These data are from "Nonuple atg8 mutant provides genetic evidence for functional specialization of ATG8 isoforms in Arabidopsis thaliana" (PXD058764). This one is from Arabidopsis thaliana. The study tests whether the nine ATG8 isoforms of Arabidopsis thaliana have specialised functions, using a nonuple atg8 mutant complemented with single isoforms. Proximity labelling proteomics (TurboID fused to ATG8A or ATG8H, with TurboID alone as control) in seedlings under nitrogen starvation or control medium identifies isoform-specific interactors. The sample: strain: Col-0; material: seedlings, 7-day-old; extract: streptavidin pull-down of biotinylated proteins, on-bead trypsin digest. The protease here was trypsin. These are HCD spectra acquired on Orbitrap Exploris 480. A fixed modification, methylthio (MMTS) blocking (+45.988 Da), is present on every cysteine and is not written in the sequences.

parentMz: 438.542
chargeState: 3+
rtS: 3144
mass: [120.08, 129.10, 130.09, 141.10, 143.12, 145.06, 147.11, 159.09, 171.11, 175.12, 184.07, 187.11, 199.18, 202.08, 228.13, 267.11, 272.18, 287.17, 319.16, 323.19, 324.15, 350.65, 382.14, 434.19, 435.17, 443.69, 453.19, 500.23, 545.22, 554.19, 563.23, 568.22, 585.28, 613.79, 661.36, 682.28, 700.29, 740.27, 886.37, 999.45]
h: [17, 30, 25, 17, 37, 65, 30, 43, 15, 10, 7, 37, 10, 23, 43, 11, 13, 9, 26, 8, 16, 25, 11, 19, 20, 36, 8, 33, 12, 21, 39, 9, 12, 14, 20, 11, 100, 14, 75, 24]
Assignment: SGGLLWHEDGDK, confident, 99%
Modifications: none; Monoisotopic mass: 1312.6048 Da; Bond coverage: 10 of 11; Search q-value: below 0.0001; Measured neutral mass: 1312.604 Da
Ion assignments: y1-H2O = 129.10 | y1-NH3 = 130.09 | GL-CO internal = 143.12 | b2 = 145.06 | y1 = 147.11 | imm(W) = 159.09 | GL internal = 171.11 | b3-H2O = 184.07 | b3 = 202.08 | GGL internal = 228.13 | HE internal = 267.11 | y3 = 319.16 | WH internal = 324.15 | y6++ = 350.65 | HED internal = 382.14 | y4 = 434.19 | y7-NH3++ = 435.17 | y7++ = 443.69 | WHE internal = 453.19 | y8++ = 500.23 | y5-H2O = 545.22 | y5 = 563.23 | WHED internal = 568.22 | y10++ = 585.28 | y11++ = 613.79 | y6-H2O = 682.28 | y6 = 700.29 | y7 = 886.37 | y8 = 999.45